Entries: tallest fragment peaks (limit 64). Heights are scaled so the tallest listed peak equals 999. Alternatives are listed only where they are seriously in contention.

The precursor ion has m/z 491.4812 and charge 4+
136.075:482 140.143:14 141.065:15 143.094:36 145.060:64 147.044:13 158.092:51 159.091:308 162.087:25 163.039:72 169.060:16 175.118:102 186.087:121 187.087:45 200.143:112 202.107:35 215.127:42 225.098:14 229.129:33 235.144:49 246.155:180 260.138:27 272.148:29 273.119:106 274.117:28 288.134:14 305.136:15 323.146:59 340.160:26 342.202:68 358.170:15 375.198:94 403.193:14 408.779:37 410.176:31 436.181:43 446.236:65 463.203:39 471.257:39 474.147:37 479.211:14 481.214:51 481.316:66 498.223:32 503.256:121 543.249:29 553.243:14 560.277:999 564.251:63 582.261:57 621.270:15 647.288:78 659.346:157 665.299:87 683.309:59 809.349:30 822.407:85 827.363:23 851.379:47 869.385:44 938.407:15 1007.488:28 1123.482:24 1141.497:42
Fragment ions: {"immonium Y": 136.075, "internal SG": 145.060, "a2": 158.092, "immonium W": 159.091, "b2-NH3": 169.060, "y1": 175.118, "b2": 186.087, "internal HS": 225.098, "y2-NH3": 229.129, "y2": 246.155, "internal TW-CO": 260.138, "internal SGQ": 273.119, "internal WS": 274.117, "internal TW": 288.134, "b3-H2O": 305.136, "b3": 323.146, "y3-NH3": 358.170, "y3": 375.198, "y8-NH3(2+)": 403.193, "b4": 410.176, "internal SGQY": 436.181, "y4": 446.236, "b5-H2O": 463.203, "b5": 481.214, "b10-H2O(2+)": 498.223, "y5": 503.256, "y6-NH3": 543.249, "y6": 560.277, "b6-H2O": 564.251, "b6": 582.261, "y7": 659.346, "b7-H2O": 665.299, "b7": 683.309, "y8": 822.407, "b8-H2O": 851.379, "b8": 869.385, "b9-H2O": 938.407, "y10": 1007.488, "b11-H2O": 1123.482, "b11": 1141.497}
Candidates:
1. NAHSATTWSGQYVGGAEAR [high]
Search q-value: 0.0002
Protein's organism: Streptomyces avidinii
Observed mass: 1961.896 Da
Order not fixed by the main ion series: N1-A2, G10-Q11

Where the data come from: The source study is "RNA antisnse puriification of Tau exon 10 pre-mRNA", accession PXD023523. The sample was prepared from Homo sapiens. Sample conditions: strain: SH-SY5Y; material: cells; genotype: stably expressing Tau minigene; treatment: GAPDH mRNA probe pull-down (control); extract: RNA antisense purification after UV crosslinking. Enzyme used for proteolysis: trypsin. Note that the data were acquired on Q Exactive HF with HCD fragmentation.